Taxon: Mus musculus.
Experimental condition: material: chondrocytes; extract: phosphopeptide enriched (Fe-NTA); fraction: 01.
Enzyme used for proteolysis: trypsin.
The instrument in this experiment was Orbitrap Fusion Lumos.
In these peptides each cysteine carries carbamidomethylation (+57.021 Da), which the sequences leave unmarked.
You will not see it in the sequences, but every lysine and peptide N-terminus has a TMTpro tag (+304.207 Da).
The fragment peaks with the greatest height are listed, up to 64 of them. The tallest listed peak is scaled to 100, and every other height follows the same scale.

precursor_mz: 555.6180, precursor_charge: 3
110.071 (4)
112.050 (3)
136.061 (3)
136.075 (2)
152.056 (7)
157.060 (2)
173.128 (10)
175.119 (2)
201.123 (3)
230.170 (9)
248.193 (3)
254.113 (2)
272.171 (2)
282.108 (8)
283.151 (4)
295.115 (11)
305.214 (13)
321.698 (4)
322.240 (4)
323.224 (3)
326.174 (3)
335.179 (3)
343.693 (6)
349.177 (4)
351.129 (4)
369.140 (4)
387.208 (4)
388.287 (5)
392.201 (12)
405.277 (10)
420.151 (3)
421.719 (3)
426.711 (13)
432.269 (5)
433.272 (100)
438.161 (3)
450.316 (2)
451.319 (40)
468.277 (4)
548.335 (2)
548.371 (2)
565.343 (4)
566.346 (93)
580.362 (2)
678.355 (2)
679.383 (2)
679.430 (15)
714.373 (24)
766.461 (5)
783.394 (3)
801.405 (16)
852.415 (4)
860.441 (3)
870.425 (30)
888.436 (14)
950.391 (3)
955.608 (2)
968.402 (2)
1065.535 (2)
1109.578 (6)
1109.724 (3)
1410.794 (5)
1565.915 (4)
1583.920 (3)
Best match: QPS(ph)DSSIDK
Estimated confidence: 85%
Other possibilities: QPSDS(ph)SIDK (confidence 15%)
Too few site-determining ions to place the modification firmly.
Modified residues: phosphorylation on S3
Mass error: +0.4 ppm
Matched intensity: 60%
Protein match: Huntingtin (Htt, P42859)
Neutral mass: 1663.832 Da
Marked peaks, assuming the first: internal-SI-CO at 173.13 | internal-SI at 201.12 | tag ion at 305.21 | a_1 at 405.28 | b_1 at 433.27 | y_1 at 451.32 | y_2-H2O at 548.34 | y_2 at 566.35 | y_3 at 679.43 | b_4-H3PO4 at 714.37 | y_4 at 766.46 | b_5-H3PO4 at 801.41 | b_6-H3PO4 at 888.44 | b_6-H2O at 968.40